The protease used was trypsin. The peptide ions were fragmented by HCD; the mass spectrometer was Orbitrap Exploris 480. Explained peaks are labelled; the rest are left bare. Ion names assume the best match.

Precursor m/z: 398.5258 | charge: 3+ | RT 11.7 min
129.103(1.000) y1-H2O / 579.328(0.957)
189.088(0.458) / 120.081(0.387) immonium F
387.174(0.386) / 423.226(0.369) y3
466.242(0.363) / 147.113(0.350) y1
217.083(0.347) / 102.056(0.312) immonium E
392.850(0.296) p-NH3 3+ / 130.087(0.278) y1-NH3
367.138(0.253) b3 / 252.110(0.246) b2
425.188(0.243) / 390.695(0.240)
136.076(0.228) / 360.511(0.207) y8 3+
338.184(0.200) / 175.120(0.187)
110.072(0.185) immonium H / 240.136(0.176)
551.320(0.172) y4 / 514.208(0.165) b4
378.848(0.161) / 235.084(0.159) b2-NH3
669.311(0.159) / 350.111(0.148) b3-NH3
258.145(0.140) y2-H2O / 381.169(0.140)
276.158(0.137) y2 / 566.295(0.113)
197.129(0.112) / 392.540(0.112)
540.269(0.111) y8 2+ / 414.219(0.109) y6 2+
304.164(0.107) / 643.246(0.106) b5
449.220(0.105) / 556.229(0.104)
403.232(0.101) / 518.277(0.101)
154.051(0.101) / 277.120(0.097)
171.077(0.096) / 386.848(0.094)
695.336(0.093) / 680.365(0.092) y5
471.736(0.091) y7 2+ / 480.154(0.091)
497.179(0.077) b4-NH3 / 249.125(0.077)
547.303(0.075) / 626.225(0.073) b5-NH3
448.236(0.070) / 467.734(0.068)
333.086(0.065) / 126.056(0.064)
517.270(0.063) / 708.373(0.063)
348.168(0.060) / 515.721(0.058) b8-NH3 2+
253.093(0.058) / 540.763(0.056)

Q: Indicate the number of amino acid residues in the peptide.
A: Length: 9 residues.

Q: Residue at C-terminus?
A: It is lysine (K).

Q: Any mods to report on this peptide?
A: Negative.

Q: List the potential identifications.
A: NHDFEKFEK - confident, 99%